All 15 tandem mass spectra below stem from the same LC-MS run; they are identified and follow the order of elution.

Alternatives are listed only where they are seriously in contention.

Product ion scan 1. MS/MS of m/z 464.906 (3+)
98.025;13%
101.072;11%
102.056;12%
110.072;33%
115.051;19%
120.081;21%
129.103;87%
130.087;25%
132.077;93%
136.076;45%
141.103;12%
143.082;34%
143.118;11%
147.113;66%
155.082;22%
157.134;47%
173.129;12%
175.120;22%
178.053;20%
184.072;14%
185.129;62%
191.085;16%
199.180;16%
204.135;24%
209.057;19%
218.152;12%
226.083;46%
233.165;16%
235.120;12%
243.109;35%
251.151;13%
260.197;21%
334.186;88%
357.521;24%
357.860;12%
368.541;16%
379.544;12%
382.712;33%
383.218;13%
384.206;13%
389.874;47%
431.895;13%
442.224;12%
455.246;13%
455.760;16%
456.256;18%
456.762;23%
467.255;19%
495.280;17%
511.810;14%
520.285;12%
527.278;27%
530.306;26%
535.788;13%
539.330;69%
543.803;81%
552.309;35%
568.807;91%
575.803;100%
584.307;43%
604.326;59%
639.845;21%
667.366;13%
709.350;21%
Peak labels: 575.803 [y10^2], 129.103 [y1-18], 543.803 [y10-64^2], 147.113 [y1], 226.083 [b2-17], 243.109 [b2], 527.278 [y9^2], 130.087 [y1-17], 495.280 [y9-64^2], 384.206 [y10^3], 442.224 [y7^2], 101.072 [imm Q]
Call: NQPGLSM[Oxidation]M[Oxidation]LNKK
Match probability: 90%
Mods: oxidation on M7 and oxidation on M8
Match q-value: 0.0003
Order not shown by the fragments: N1-Q2, G4-L5, S6-K11

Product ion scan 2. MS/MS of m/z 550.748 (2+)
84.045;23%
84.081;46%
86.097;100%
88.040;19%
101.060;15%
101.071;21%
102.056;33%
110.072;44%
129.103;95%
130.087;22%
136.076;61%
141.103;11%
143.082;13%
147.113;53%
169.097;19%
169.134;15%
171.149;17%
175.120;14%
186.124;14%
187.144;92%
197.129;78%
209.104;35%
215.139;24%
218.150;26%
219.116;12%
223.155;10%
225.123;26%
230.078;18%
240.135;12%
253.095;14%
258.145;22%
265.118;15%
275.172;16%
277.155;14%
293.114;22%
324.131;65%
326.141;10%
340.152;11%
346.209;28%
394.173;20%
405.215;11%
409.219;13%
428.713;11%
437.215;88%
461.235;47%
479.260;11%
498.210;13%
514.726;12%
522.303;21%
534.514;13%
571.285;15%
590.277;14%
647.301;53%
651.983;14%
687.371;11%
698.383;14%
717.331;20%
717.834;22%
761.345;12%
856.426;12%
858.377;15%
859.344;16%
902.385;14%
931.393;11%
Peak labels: 86.097 [imm L/I], 129.103 [y1-18], 197.129 [a2], 147.113 [y1], 647.301 [y7], 461.235 [y5], 84.081 [imm K-17], 102.056 [imm E], 346.209 [y4], 225.123 [b2], 218.150 [y2], 84.045 [a1], 130.087 [y1-17], 101.071 [imm Q], 88.040 [imm D], 859.344 [y9-17], 590.277 [y6], 761.345 [y8], 340.152 [b3]
Call: [Gln->pyro-Glu]-QLDNGEDGAAK
Match probability: 99%
Mods: cyclisation to pyroglutamate on the N-terminus
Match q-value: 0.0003
Order not shown by the fragments: Q1-L2, G8-A9

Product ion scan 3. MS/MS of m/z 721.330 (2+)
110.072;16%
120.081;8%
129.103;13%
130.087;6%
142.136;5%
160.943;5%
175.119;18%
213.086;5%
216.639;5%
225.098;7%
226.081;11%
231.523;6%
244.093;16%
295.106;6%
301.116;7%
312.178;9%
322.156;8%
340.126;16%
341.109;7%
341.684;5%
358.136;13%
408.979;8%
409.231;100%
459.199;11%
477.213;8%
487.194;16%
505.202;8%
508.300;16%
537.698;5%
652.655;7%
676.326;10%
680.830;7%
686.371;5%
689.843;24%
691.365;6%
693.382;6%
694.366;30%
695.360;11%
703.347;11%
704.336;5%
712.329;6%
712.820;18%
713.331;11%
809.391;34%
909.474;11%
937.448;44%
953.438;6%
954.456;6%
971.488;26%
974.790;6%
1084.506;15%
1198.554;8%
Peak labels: 409.231 [y3], 937.448 [y8], 809.391 [y7], 694.366 [y6], 712.820 [precursor-17^2], 175.119 [y1], 487.194 [b4-18], 244.093 [b2], 110.072 [imm H], 508.300 [y4], 340.126 [b3-18], 358.136 [b3], 226.081 [b2-18], 312.178 [y2], 505.202 [b4], 477.213 [a4], 1198.554 [y10], 120.081 [imm F], 301.116 [int(QDG)], 341.109 [b3-17], 712.329 [precursor-18^2]
Call: ENNFQDGEVPHR
Match probability: 99%
Mods: none
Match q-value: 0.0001
Order not shown by the fragments: E1-N2, G7-E8

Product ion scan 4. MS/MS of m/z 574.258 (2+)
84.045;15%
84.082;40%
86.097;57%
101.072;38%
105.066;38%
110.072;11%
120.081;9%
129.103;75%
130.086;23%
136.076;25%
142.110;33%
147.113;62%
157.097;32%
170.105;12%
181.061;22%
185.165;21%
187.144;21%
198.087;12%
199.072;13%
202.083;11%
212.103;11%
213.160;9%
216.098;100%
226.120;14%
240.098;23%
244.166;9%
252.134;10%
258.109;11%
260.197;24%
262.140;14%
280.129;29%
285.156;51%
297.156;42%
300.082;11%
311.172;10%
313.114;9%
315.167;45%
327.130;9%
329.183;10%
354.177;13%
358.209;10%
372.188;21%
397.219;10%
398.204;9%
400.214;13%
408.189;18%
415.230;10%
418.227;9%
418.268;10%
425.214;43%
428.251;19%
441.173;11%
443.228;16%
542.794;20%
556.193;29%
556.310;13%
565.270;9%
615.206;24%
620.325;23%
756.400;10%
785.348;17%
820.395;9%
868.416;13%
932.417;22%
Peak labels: 216.098 [b2], 129.103 [y1-18], 147.113 [y1], 84.082 [imm K-17], 101.072 [imm Q], 136.076 [imm Y], 130.086 [y1-17], 932.417 [y8], 785.348 [y7], 84.045 [imm E-18], 199.072 [b2-17], 868.416 [y8-64], 198.087 [b2-18], 120.081 [imm F], 565.270 [y5]
Call: SQFGYAAM[Oxidation]EK
Match probability: 90%
Mods: oxidation on M8
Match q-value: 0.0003
Order not shown by the fragments: S1-Q2, G4-Y5, A6-E9

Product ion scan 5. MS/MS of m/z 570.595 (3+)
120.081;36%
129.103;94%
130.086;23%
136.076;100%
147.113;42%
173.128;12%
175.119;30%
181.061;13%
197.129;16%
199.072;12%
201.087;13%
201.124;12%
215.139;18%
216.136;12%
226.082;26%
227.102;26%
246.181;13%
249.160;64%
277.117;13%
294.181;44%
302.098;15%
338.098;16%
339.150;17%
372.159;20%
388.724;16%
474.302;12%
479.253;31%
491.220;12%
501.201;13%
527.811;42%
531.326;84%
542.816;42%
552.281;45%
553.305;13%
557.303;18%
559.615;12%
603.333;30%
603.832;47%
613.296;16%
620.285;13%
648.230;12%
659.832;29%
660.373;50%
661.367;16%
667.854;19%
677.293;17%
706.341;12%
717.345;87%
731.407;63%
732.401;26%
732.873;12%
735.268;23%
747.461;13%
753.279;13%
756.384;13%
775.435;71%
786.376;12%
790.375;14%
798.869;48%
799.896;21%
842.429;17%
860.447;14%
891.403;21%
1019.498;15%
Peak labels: 531.326 [y5], 731.407 [y7], 660.373 [y6], 479.253 [y9^2], 175.119 [y1], 735.268 [b6-18], 372.159 [b3-18], 215.139 [a2], 842.429 [y8-18], 860.447 [y8], 501.201 [b4-18], 753.279 [b6], 648.230 [b5-18], 474.302 [y4]
Call: EIM[Oxidation]EM[Oxidation]SPEAEGTVVR
Match probability: 99%
Mods: oxidation on M3 and oxidation on M5
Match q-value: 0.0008
Order not shown by the fragments: E1-S6, T12-V14

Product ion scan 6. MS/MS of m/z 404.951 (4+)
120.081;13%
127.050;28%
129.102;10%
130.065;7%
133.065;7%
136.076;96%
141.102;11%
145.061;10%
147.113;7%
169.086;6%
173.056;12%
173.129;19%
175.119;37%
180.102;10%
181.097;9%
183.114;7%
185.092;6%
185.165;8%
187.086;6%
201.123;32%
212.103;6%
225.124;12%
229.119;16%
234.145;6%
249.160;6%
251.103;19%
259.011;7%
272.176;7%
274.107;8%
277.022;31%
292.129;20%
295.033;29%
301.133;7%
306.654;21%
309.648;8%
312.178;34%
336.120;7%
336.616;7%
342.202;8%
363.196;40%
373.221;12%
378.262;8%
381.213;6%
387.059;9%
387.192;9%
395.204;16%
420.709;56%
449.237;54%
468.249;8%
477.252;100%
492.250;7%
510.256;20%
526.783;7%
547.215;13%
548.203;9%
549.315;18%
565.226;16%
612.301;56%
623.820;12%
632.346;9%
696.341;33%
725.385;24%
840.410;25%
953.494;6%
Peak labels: 477.252 [y7^2], 136.076 [imm Y], 420.709 [y6^2], 612.301 [y4], 449.237 [y3], 363.196 [y5^2], 175.119 [y1], 312.178 [y2], 201.123 [int(TV)], 840.410 [y6], 725.385 [y5], 306.654 [y4^2], 292.129 [int(YQ)], 173.129 [int(TV-28)], 565.226 [b5], 229.119 [int(LD)], 547.215 [b5-18], 173.056 [b2], 225.124 [y3^2], 145.061 [a2], 548.203 [b5-17], 468.249 [y7-18^2], 342.202 [int(LDI)], 526.783 [y8^2], 183.114 [int(TV-18)], 336.120 [b3], 953.494 [y7]
Call: GDYQTVLDIYHHR
Match probability: 99%
Mods: none
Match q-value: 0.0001
Order not shown by the fragments: G1-D2, Q4-T5

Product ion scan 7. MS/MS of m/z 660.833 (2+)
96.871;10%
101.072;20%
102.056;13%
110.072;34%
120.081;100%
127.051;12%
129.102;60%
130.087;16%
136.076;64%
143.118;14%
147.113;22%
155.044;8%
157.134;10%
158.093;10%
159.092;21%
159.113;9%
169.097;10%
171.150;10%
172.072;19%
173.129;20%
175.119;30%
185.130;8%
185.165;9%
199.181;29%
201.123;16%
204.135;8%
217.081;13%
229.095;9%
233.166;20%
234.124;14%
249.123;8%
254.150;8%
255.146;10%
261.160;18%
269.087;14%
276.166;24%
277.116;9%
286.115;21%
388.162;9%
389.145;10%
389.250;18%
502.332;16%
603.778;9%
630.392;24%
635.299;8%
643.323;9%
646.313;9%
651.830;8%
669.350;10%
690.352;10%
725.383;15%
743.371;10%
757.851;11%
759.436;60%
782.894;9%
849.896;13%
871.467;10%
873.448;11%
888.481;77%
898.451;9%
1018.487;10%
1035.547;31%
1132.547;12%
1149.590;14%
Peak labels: 120.081 [imm F], 888.481 [y7], 759.436 [y6], 1035.547 [y8], 175.119 [y1], 276.166 [y2], 630.392 [y5], 286.115 [b3], 101.072 [imm Q], 172.072 [b2], 389.250 [y3], 502.332 [y4], 1149.590 [y9], 269.087 [b3-17], 102.056 [imm E], 158.093 [y1-17], 229.095 [int(NN)], 277.116 [int(FE)], 249.123 [int(FE-28)], 155.044 [b2-17], 651.830 [precursor-18^2]
Call: GNNFEEQLLTR
Match probability: 99%
Mods: none
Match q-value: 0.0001
Order not shown by the fragments: G1-N2

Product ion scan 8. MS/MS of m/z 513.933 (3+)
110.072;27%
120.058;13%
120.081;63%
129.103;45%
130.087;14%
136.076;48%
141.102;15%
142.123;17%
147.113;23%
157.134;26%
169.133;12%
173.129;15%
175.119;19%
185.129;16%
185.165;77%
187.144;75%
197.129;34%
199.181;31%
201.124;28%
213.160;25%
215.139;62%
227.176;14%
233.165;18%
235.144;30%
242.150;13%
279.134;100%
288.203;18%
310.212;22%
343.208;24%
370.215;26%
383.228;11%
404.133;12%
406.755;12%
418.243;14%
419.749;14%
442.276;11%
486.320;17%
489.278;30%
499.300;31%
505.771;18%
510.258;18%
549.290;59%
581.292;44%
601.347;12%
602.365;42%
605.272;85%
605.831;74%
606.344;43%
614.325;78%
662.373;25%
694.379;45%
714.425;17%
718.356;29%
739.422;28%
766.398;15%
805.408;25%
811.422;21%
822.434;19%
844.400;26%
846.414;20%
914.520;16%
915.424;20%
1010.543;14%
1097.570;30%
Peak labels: 605.272 [b5], 120.081 [imm F], 694.379 [y6], 129.103 [y1-18], 581.292 [y5], 718.356 [b6], 805.408 [y7-17], 147.113 [y1], 846.414 [b7], 822.434 [y7], 510.258 [y4], 130.087 [y1-17]
Call: M[Oxidation]RDSVLQLASFEK
Match probability: 99%
Mods: oxidation on M1
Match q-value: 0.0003
Order not shown by the fragments: M1-V5, S10-E12

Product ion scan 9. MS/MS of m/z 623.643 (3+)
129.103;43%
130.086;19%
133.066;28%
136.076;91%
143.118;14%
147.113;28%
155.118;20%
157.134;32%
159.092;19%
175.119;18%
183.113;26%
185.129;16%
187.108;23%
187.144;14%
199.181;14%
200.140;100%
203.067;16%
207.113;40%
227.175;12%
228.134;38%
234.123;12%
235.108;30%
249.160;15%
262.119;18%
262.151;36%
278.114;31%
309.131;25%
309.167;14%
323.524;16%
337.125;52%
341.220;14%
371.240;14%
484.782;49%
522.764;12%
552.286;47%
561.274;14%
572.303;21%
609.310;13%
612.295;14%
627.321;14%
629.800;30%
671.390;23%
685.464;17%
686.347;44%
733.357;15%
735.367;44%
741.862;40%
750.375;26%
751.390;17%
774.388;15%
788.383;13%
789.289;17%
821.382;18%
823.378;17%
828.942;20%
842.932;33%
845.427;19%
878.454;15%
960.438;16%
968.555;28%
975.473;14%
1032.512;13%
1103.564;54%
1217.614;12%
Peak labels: 200.140 [a2], 136.076 [imm Y], 1103.564 [y9], 552.286 [y9^2], 129.103 [y1-18], 228.134 [b2], 147.113 [y1], 130.086 [y1-17], 609.310 [y10^2], 1217.614 [y10]
Call: NLYNFNPGNFHYIQK
Match probability: 90%
Mods: none
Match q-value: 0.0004
Order not shown by the fragments: N1-L2, Y3-F5, P7-Q14

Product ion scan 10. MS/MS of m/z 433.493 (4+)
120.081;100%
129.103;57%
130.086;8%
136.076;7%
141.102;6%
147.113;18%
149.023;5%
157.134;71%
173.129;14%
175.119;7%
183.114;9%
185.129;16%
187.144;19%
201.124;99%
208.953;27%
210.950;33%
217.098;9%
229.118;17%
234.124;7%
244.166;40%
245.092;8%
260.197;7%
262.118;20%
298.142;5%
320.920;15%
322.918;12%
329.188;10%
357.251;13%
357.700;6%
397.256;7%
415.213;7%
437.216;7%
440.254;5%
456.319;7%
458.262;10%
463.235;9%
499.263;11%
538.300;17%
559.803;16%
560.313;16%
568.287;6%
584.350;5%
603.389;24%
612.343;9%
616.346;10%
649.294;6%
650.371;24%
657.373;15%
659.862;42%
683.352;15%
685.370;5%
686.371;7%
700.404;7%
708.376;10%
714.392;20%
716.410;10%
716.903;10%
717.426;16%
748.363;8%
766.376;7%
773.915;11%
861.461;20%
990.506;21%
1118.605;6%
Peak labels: 120.081 [imm F], 157.134 [a2], 129.103 [y1-18], 659.862 [y11^2], 990.506 [y8], 714.392 [y6], 861.461 [y7], 147.113 [y1], 185.129 [b2], 559.803 [y9^2], 657.373 [y5], 773.915 [y13^2], 458.262 [int(SLKE)], 329.188 [y5^2], 616.346 [y10^2], 716.410 [y12^2], 130.086 [y1-17], 260.197 [y2], 136.076 [imm Y], 397.256 [y3], 1118.605 [y9], 357.700 [y6^2]
Call: ALDLSLKEFGPYHIK
Match probability: 99%
Mods: none
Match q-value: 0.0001
Order not shown by the fragments: A1-L2, P11-Y12

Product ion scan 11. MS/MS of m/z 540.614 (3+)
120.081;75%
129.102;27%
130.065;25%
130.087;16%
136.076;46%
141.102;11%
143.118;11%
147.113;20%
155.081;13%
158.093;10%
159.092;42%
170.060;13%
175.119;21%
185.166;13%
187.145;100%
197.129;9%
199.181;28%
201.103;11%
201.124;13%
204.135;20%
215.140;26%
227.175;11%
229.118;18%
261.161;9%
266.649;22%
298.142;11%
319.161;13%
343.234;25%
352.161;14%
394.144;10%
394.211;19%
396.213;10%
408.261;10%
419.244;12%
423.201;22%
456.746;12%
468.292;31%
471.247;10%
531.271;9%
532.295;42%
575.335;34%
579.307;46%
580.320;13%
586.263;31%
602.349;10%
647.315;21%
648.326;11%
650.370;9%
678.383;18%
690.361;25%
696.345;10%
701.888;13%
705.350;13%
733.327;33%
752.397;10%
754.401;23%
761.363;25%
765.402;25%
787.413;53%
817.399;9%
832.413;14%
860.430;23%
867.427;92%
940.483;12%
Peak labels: 120.081 [imm F], 136.076 [imm Y], 532.295 [y4], 468.292 [y4-64], 761.363 [b6], 860.430 [b7], 266.649 [y4^2], 647.315 [y5], 175.119 [y1], 158.093 [y1-17]
Call: ALHYFEVLDPIM[Oxidation]R
Match probability: 90%
Mods: oxidation on M12
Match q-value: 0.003
Order not shown by the fragments: A1-E6, P10-M12

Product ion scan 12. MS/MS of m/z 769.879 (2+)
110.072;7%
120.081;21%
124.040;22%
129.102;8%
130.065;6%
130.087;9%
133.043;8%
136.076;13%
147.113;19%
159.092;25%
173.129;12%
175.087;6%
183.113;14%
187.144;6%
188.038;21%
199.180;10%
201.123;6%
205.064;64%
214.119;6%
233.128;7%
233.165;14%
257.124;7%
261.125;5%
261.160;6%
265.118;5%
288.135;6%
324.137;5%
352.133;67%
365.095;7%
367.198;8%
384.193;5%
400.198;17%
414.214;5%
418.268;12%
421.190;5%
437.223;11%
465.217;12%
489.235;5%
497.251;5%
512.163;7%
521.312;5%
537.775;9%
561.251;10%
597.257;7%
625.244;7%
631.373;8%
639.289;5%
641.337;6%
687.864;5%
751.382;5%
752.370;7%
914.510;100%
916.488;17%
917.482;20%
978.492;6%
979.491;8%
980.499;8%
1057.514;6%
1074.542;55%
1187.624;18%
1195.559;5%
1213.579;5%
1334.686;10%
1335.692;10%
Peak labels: 914.510 [y8], 352.133 [b3], 205.064 [b2], 1074.542 [y9], 159.092 [imm W], 120.081 [imm F], 147.113 [y1], 1187.624 [y10], 400.198 [int(WNV)], 233.165 [int(FL-28)], 183.113 [int(VT-18)], 173.129 [int(VT-28)], 465.217 [b4], 418.268 [y4], 437.223 [a4], 1335.692 [y11 iso1], 1334.686 [y11], 561.251 [b5-64], 130.087 [y1-17], 537.775 [y9^2], 129.102 [y1-18], 133.043 [imm C(cam)], 631.373 [y6], 597.257 [a5], 625.244 [b5], 1057.514 [y9-17], 214.119 [int(NV)], 261.160 [int(FL)], 288.135 [b3-64], 201.123 [int(VT)], 497.251 [int(PWNV)], 421.190 [int(FLC[Carbamidomethyl])], 324.137 [a3]
Call: GM[Oxidation]FLC[Carbamidomethyl]PWNVTAVK
Match probability: 99%
Mods: oxidation on M2 and carbamidomethylation on C5
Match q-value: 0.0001
Order not shown by the fragments: G1-M2, P6-W7, N8-V9, T10-V12

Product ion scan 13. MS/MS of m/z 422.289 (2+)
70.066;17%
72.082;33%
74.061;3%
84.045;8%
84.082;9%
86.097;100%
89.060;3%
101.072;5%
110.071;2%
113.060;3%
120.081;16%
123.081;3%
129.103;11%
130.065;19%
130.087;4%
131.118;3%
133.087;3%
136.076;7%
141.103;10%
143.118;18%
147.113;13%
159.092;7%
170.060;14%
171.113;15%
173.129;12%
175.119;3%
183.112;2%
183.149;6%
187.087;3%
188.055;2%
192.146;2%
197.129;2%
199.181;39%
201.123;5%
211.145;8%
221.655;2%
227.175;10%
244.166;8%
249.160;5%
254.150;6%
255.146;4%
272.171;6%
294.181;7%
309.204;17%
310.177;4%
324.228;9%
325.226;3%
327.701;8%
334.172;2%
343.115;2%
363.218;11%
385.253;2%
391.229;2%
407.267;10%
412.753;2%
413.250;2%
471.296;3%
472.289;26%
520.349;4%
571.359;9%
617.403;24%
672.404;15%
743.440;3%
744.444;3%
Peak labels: 86.097 [imm L/I], 199.181 [a2], 617.403 [y5], 70.066 [imm P], 309.204 [y5^2], 120.081 [imm F], 147.113 [y1], 129.103 [y1-18], 227.175 [b2], 407.267 [y3], 84.082 [imm K-17], 324.228 [b3], 211.145 [int(IP)], 294.181 [y2], 183.149 [int(IP-28)], 130.087 [y1-17], 520.349 [y4], 471.296 [int(PILF)]
Call: IIPILFK
Match probability: 98%
Mods: none
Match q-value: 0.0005
Order not shown by the fragments: none
Likely co-fragmented peptide: VATVSLPR (2+, m/z 421.76): 171.113 [b2], 175.119 [y1], 272.171 [y2], 385.253 [y3], 472.289 [y4], 571.359 [y5], 672.404 [y6], 743.440 [y7]

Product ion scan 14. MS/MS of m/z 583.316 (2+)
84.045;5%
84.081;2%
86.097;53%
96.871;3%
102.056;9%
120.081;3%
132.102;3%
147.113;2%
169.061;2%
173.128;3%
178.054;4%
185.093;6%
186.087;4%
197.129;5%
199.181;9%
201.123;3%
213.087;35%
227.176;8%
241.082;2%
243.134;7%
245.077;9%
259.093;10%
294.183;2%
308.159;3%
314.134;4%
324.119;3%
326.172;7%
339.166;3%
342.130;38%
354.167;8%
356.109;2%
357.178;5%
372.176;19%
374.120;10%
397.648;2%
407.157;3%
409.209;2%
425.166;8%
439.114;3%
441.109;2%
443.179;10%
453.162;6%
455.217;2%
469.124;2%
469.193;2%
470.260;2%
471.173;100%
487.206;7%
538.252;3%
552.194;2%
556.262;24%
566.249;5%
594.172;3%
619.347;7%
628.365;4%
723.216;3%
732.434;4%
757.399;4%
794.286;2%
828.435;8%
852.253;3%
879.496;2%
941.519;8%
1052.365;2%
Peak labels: 86.097 [imm L/I], 619.347 [y5], 186.087 [b2], 732.434 [y6], 120.081 [imm F], 147.113 [y1], 294.183 [y2], 84.081 [imm K-17], 409.209 [y3], 169.061 [b2-17], 879.496 [y7]
Call: ANTFLPLDFK
Match probability: 99%
Mods: none
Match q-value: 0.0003
Order not shown by the fragments: A1-N2, P6-L7

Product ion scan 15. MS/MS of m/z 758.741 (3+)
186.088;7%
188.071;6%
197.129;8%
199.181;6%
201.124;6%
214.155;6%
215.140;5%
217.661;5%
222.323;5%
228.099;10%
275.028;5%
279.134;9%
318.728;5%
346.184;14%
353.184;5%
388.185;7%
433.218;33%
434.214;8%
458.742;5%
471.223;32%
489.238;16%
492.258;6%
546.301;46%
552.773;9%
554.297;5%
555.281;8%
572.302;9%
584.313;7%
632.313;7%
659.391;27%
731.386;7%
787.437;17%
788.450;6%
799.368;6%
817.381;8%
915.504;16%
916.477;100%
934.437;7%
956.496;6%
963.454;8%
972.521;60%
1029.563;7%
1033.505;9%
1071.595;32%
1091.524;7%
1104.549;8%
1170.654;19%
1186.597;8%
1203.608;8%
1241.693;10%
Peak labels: 972.521 [y9], 546.301 [y5], 433.218 [y4], 1071.595 [y10], 659.391 [y6], 1170.654 [y11], 787.437 [y7], 915.504 [y8], 346.184 [y3], 228.099 [b3-18], 1241.693 [y12], 1033.505 [b10], 572.302 [b6], 1186.597 [b12-17], 1203.608 [b12], 555.281 [b6-17], 197.129 [int(TL-18)], 1104.549 [b11], 934.437 [b9], 186.088 [int(GQ)], 201.124 [int(IS)], 554.297 [b6-18], 215.140 [int(TL)]
Call: GSTLNVSQM[Oxidation]VAVVGQQIISGNR
Match probability: 90%
Mods: oxidation on M9
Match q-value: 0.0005
Order not shown by the fragments: G1-V6, S7-M9, G20-R22

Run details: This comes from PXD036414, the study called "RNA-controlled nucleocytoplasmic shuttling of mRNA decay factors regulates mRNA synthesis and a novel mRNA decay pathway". Origin (species): Saccharomyces cerevisiae. The study asks how nucleocytoplasmic shuttling of the yeast mRNA decay factor Xrn1, imported by the karyopherin Kap120 through two nuclear localization sequences, controls mRNA synthesis and decay. Proteomics runs profile the interactome of FLAG-tagged Xrn1 purified from yeast. Sample details: treatment: anti-FLAG pull-down (bait Xrn1-FLAG); extract: SDS-PAGE in-gel tryptic digest. Proteins were subjected to digestion with trypsin. Mass spectrometer Q Exactive, fragmentation HCD.